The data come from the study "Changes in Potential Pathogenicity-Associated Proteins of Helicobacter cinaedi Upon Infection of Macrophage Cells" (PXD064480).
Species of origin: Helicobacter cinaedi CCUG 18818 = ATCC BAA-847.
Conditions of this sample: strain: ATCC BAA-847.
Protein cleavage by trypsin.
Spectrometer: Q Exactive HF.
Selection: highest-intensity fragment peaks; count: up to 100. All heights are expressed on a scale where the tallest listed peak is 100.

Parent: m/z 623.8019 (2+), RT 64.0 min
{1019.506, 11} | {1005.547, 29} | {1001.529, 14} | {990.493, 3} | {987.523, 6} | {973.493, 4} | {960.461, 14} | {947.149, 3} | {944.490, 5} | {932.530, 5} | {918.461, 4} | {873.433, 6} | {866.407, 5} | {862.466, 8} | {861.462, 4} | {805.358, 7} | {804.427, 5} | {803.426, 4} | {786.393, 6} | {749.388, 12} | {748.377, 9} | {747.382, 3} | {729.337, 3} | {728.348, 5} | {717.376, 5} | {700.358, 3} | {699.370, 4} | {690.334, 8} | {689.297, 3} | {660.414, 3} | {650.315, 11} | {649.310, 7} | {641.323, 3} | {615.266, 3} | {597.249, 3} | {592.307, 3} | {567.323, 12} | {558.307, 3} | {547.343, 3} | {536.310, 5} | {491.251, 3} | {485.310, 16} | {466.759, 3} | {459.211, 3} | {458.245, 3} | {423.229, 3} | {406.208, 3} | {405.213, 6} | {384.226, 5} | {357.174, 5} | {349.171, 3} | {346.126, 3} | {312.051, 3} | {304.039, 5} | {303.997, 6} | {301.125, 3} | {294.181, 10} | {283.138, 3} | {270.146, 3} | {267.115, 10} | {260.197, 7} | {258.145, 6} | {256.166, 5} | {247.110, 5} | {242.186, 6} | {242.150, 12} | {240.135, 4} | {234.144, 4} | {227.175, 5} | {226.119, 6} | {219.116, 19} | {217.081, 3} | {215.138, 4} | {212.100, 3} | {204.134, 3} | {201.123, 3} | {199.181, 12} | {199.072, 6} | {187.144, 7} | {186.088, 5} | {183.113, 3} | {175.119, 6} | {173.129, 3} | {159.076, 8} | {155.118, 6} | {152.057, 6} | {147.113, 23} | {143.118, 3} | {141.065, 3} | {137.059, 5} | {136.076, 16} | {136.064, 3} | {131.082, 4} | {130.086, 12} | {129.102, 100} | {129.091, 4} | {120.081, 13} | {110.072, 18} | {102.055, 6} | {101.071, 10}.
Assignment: TGQSSSYLEFK (99%)
PTMs: none
Calculated monoisotopic mass: 1245.5877 Da
Explained intensity: 34%
Observed mass: 1245.589 Da
Stretches of unproven order: T1-G2, L8-E9
Assigned peaks:
| m/z | ion |
|---|---|
| 101.071 | Q immonium |
| 102.055 | E immonium |
| 120.081 | F immonium |
| 129.102 | y1-H2O |
| 130.086 | y1-NH3 |
| 131.082 | a2 |
| 136.076 | Y immonium |
| 141.065 | b2-H2O |
| 147.113 | y1 |
| 159.076 | b2 |
| 294.181 | y2 |
| 405.213 | y3-H2O |
| 536.310 | y4 |
| 699.370 | y5 |
| 786.393 | y6 |
| 873.433 | y7 |
| 960.461 | y8 |
Probably co-isolated: AALQIVGTAADSK, 2+, precursor 622.85. Ions: y2 234.144, b3 256.166, y3 349.171, b4 384.226, y7 649.310, y8 748.377, y9 861.462